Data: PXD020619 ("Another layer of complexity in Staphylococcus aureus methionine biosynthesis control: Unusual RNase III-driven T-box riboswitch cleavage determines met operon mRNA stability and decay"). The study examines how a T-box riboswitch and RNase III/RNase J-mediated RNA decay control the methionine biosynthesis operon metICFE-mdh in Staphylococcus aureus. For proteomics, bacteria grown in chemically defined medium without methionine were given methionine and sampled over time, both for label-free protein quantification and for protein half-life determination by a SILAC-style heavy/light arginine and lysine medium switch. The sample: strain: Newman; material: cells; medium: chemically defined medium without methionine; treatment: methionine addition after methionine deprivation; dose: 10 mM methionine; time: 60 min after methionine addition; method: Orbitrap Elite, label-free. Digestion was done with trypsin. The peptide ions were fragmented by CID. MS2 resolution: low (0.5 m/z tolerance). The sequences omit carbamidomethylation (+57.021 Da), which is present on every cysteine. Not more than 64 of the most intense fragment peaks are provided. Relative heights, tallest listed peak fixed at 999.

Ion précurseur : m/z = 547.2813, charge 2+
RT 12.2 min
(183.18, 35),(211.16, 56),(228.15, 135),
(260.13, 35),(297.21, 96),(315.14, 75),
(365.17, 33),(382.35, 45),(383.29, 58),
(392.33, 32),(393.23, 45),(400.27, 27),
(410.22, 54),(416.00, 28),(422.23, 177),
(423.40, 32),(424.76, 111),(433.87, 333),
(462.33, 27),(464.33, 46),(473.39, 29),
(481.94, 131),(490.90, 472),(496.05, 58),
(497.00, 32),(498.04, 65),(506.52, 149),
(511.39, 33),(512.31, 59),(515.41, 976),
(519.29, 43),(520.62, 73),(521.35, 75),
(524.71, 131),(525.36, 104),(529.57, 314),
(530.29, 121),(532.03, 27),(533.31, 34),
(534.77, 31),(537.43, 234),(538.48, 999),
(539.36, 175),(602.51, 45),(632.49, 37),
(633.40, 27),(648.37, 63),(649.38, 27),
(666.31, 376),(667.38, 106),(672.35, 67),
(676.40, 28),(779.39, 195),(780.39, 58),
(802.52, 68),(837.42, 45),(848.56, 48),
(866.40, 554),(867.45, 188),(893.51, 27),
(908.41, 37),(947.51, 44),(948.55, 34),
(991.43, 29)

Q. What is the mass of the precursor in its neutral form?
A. Multiplying (m/z − 1.00728) by 2 gives a neutral mass of 1092.548 Da.

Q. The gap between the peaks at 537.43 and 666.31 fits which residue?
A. The peaks are 128.88 apart, matching glutamate (E) with residue mass 129.04.

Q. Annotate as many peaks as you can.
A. 422.23 (y3 +M[Oxidation]KK), 537.43 (y4 +D), 666.31 (y5 +E), 779.39 (y6 +I), 866.40 (y7 +S), 433.87 (y7++), 490.90 (y8++ +N), 228.15 (b2 +LN), 315.14 (b3 +S), 672.35 (b6 +IED), 947.51 (b8 +M[Oxidation]K), 519.29 (y4-H2O), 648.37 (y5-H2O), 424.76 (y7-H2O++), 481.94 (y8-H2O++), 211.16 (b2-NH3), 297.21 (b3-H2O), 410.22 (b4-H2O), 400.27 (a4), 538.48 (parent-H2O++), 423.40 (y3 M+1), 667.38 (y5 M+1), 780.39 (y6 M+1), 867.45 (y7 M+1), 948.55 (b8 M+1)

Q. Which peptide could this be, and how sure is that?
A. LNSIEDM[Oxidation]KK
Confidence: 99%
Runners-up: none in contention

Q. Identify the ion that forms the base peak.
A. m/z 538.48 corresponds to parent-H2O++, i.e. the whole peptide after loss of water.